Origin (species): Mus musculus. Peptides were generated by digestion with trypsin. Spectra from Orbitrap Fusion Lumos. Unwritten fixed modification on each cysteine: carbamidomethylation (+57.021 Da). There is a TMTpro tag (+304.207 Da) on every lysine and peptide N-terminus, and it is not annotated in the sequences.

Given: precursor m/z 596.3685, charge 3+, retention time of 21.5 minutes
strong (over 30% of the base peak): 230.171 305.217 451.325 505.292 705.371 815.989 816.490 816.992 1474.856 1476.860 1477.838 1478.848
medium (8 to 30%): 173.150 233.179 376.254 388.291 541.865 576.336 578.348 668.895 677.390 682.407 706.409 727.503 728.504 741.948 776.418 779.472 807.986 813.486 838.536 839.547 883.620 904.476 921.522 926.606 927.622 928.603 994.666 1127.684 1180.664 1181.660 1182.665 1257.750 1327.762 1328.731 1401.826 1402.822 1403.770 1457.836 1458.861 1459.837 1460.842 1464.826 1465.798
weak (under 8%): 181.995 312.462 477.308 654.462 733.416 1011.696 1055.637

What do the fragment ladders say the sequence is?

The precursor m/z of 596.3685 at charge 3+ translates to a neutral mass of 1786.084 Da.

The y series goes from the C-terminus, and its starting value is water plus a proton (19.018):
y1 451.325: +432.307 = K(+304.21)
y2 883.620: +432.295 = K(+304.21)
y3 1011.696: +128.076 = Q
From the final y ion to the full peptide (MH+): 775.39 = a gap, left open

Reading from the N-terminal end, the b series starts at a proton (1.007):
b1 376.254: +375.247 = A with the terminal +304.21
b2 505.292: +129.038 = E
b3 576.336: +71.044 = A
b4 705.371: +129.035 = E
b5 776.418: +71.047 = A
b6 904.476: +128.058 = Q
Mass difference, last b ion to MH+ minus H2O: 864.60 = tentatively K(+304.21) + K(+304.21)

The matching sequence is AEAEAQKK, which has a calculated mass of 1786.077 Da.

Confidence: 0.99
Fragment annotation: 305.217 tag ion, 705.371 b4, 451.325 y1, 505.292 b2, 376.254 b1, 904.476 b6, 776.418 b5, 576.336 b3, 541.865 y4^2, 883.620 y2, 994.666 y3-17, 668.895 b7^2, 1011.696 y3, 477.308 a2